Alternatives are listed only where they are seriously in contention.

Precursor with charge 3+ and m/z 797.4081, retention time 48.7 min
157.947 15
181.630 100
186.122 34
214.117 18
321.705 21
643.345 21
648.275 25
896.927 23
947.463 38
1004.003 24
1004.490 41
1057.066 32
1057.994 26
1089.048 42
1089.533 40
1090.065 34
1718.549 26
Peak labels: y16++ 896.927, y17++ 947.463, y18++ 1004.003, y20++ 1089.048, b2 214.117, a2 186.122
Best hit: NVGIITGDM(ox)LVNGRPIDASFER (uncertain, 60%); another sequence or form (uncertain, 40%)
Precursor neutral mass: 2389.202 Da

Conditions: The sample was obtained from Saccharomyces cerevisiae. Sample details: strain: BY4741; material: isolated vacuoles; genotype: vps35 deletion; time: stationary phase. The protease here was trypsin. Measured on Orbitrap Eclipse (HCD).